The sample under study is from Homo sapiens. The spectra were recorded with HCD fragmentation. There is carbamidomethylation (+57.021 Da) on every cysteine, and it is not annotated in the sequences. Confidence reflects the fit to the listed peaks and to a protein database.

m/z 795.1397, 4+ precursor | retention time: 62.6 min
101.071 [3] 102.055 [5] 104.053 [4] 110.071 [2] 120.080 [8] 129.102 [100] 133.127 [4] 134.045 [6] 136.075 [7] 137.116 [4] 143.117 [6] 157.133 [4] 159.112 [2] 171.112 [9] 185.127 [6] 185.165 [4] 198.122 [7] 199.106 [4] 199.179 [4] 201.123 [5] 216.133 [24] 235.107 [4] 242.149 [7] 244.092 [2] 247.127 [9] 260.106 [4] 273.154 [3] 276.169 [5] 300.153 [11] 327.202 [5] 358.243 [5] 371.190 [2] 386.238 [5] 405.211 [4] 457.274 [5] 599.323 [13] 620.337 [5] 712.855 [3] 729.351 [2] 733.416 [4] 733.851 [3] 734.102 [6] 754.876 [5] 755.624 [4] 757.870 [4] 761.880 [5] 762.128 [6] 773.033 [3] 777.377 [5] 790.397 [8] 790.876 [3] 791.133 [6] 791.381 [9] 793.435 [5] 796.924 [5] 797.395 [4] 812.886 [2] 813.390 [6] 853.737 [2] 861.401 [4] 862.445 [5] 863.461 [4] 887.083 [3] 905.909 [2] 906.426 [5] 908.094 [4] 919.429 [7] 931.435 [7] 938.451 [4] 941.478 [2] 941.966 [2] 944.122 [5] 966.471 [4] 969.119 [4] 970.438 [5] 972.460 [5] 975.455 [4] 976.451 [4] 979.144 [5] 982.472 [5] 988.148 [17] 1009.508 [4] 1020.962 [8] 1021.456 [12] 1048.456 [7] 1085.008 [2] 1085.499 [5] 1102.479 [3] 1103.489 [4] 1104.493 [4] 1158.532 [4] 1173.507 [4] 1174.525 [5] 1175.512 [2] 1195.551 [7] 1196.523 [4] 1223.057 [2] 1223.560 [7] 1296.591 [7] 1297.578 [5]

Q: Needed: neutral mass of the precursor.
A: 3176.530 Da, found by subtracting 1.00728 from the m/z and multiplying the difference by 4.

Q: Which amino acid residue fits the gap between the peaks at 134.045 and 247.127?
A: Observed difference: 113.082. Matching residue: leucine or isoleucine (L/I). Residue mass: 113.084.

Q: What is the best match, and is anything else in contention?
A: SKGIAYIEFKTEADAEKTFEEKQGTEID
Match confidence: 0.99

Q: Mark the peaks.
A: 216.133: b2, 988.148: y26+++, 1021.456: y18++ M+1, 791.381: precursor-NH3++++ M+2, 247.127: y2, 790.397: y7, 120.080: immonium F, 1020.962: y18++, 931.435: y24+++, 1195.551: y10, 242.149: int GIA, 136.075: immonium Y, 1296.591: y11, 1048.456: y9, 198.122: b2-H2O, 919.429: y8, 134.045: y1, 791.133: precursor-NH3++++ M+1, 777.377: y13++, 620.337: b6, 386.238: b4, 970.438: y17++, 358.243: a4, 457.274: b5, 102.055: immonium E, 405.211: int EFK, 733.416: b7, 969.119: y25+++, 1158.532: y20++, 861.401: y15-H2O++, 199.106: b2-NH3, 712.855: y12++, 101.071: immonium Q, 273.154: b3, 790.876: precursor-NH3++++, 941.478: b17++, 905.909: y16++, 1223.057: y21++, 1085.008: y19++, 812.886: y14++

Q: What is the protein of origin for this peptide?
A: Nucleolin (NCL, P19338), residues 428 to 455.

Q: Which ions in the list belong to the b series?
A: b2, b3, b4, b5, b6, b7 and b17.

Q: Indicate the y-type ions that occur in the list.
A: y1, y2, y7, y8, y9, y10, y11, y12, y13, y14, y16, y17, y18, y19, y20, y21, y24, y25 and y26.

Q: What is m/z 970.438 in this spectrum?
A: m/z: 970.438 | Ion: y17++ | Description: the last 17 residues (EADAEKTFEEKQGTEID), charge 2+